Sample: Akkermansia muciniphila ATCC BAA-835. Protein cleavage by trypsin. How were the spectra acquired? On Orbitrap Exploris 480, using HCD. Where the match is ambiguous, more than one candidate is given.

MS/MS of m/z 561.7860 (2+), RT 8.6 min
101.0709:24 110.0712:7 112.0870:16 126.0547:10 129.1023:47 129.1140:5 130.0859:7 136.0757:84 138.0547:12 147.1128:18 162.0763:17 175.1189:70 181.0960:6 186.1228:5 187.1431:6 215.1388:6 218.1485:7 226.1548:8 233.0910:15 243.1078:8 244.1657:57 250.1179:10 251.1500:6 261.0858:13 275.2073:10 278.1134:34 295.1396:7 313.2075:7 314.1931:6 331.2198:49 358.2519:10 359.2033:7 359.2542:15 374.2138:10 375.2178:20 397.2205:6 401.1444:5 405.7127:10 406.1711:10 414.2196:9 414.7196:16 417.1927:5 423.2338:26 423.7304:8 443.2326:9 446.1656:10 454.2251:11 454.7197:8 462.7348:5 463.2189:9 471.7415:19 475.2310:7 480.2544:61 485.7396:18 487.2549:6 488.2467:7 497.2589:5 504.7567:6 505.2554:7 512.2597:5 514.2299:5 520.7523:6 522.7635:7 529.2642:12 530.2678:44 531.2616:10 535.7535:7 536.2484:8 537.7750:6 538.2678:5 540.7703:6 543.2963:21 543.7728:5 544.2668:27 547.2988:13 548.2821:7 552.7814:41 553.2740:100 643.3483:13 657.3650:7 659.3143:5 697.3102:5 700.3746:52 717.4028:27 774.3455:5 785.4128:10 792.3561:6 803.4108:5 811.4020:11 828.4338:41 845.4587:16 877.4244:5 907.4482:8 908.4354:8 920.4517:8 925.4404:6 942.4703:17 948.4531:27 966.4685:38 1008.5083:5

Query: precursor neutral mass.
A neutral mass of 1121.557 Da follows from (m/z − 1.00728) × 2.

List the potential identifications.
YNQGLSERR (confidence 99%)

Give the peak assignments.
immonium Q 101.07
immonium R-NH3 112.09
immonium R 129.11
immonium Y 136.08
y1 175.12
int(NQ) 243.11
a2 250.12
b2-NH3 261.09
b2 278.11
y2-H2O 313.21
y2-NH3 314.19
y2 331.22
y6^2 359.20
b3 406.17
y7-NH3^2 414.72
y7^2 423.23
y3-NH3 443.23
b4-NH3 446.17
y8-NH3^2 471.74
y8^2 480.25
y4-NH3 530.27
y4 547.30
precursor-H2O^2 552.78
precursor-NH3^2 553.27
y5-NH3 643.35
y6-NH3 700.37
y6 717.40
b7-H2O 774.35
b7 792.36
y7-NH3 828.43
y7 845.46
y8-NH3 942.47
b8 948.45

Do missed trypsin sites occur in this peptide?
1 missed: after R8.

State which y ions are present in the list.
y1, y2, y4, y6, y7 and y8.